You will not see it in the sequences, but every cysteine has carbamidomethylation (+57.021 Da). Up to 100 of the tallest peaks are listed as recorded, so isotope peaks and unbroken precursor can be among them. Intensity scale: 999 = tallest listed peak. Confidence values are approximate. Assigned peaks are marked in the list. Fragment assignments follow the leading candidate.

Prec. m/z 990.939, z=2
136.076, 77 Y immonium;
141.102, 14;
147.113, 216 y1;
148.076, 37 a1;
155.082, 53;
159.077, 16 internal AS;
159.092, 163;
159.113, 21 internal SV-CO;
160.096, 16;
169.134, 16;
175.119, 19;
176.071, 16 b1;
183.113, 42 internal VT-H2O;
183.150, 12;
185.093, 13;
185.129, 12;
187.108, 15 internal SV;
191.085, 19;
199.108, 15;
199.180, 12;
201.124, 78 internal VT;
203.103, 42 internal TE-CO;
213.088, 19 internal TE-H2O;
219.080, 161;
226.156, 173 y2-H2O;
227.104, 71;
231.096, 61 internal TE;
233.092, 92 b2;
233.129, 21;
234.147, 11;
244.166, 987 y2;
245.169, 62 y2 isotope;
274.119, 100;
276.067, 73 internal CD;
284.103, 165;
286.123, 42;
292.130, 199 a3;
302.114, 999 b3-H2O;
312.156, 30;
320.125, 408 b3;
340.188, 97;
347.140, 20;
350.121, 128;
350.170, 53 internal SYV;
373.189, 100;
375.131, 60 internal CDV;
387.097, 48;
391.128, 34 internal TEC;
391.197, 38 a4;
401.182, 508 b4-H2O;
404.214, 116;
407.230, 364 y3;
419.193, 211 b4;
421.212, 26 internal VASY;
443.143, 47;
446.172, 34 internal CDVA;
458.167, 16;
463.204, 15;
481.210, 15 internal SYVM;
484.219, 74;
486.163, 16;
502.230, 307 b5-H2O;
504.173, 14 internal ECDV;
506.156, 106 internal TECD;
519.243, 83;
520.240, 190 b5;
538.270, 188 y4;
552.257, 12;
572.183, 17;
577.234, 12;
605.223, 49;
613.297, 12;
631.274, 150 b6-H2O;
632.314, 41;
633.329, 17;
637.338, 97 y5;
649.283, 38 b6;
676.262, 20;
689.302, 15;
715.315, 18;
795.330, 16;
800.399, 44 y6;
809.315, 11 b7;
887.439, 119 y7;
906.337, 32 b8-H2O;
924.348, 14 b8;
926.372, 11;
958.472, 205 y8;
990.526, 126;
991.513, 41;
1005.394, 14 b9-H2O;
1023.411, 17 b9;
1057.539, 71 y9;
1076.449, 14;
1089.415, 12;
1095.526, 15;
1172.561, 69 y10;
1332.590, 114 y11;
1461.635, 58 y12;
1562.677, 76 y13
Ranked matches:
  [Formyl]-FGSVTECDVASYVMYPK (very likely)
Calculated mass: 1979.8645 Da
Intensity explained: 76%
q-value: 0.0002
Source protein: Pyruvate carboxylase (SMACR_05967, A0A8S8ZUM7)
Species: Sordaria macrospora
Precursor neutral mass: 1979.863 Da

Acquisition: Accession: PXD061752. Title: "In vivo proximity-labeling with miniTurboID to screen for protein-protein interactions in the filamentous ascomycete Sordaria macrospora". Source organism: Sordaria macrospora. Proteolysis was carried out with trypsin. Acquisition was done on Q Exactive HF. These are deconvoluted peaks, so an ion of higher charge, the precursor included, can appear at its 1+ m/z.